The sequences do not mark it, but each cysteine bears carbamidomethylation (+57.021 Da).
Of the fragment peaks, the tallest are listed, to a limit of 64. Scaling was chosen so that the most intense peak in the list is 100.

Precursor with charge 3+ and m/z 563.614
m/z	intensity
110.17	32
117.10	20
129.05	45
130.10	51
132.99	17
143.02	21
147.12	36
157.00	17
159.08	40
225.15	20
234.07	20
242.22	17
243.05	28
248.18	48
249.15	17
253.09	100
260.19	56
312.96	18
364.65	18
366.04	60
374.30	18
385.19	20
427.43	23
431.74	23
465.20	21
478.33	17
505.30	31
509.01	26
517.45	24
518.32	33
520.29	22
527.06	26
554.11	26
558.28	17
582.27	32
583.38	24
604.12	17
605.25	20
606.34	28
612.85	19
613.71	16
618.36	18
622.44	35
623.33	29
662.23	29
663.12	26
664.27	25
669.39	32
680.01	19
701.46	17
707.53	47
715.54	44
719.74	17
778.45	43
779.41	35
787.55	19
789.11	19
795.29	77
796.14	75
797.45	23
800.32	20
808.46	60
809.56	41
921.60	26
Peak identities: 147.12 y1; 260.19 y2; 374.30 y3; 505.30 y4; 606.34 y5; 707.53 y6; 808.46 y7; 921.60 y8; 680.01 y11++; 795.29 y13++; 582.27 b5; 129.05 y1-H2O; 242.22 y2-H2O; 715.54 y12++ or b12++; 110.17 Imm-H; 159.08 Imm-W
Call: VCANHWITTTMNLK, probability 99%
Elemental formula: C73H117N21O21S2
Matched intensity: 31%
Bonds covered: 11 of 13
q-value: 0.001
Residues the ladder does not order: C2-A3, N4-H5

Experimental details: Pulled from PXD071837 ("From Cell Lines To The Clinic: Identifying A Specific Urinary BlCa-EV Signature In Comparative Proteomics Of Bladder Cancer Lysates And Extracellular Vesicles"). Sample origin: Homo sapiens. The protease used was trypsin. Data were collected with HCD fragmentation on Orbitrap Eclipse. Fragment m/z values are accurate only to about 0.5.